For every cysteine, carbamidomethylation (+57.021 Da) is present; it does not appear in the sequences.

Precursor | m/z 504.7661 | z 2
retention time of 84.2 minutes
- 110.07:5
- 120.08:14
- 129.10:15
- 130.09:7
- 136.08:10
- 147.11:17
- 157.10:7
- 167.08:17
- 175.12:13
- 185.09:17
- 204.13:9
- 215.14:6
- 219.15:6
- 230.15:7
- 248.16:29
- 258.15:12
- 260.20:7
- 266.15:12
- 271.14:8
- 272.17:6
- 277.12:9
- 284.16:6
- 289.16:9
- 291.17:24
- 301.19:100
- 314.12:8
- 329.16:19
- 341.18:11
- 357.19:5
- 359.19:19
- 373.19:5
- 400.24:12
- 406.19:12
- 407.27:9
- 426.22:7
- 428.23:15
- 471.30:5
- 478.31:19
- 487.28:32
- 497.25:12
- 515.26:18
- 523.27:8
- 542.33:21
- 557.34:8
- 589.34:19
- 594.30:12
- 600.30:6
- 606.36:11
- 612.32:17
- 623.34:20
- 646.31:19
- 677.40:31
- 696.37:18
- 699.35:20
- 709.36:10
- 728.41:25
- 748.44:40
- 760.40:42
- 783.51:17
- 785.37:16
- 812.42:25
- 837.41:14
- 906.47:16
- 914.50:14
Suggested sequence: EMAAQAFLK [99%]
Modified residues: none | Backbone bonds with an ion: 7 of 8 | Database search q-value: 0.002 | Observed mass: 1007.518 Da
Fragment assignments: [(120.08, "immonium F"), (129.10, "y1-H2O"), (130.09, "y1-NH3"), (147.11, "y1"), (260.20, "y2"), (314.12, "b3-H2O"), (407.27, "y3"), (478.31, "y4"), (589.34, "y5-NH3"), (606.36, "y5"), (677.40, "y6"), (748.44, "y7")]

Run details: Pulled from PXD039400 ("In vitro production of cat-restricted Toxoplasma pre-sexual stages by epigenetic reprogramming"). The study's record names Homo sapiens and Toxoplasma gondii RH. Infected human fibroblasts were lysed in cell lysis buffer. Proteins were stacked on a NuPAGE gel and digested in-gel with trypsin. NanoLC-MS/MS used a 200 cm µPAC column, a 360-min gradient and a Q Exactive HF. Recorded for this sample: strain: RH AP2XII-1 mAID / AP2XI-2 mAID; material: infected human foreskin fibroblast cells; genotype: AP2XII-1 and AP2XI-2 conditional double knockdown (auxin-inducible degron); treatment: indole-3-acetic acid (AP2 depletion); time: 48 h; medium: DMEM with 10% fetal bovine serum. Digestion of the proteins employed trypsin. Source instrument: Q Exactive HF.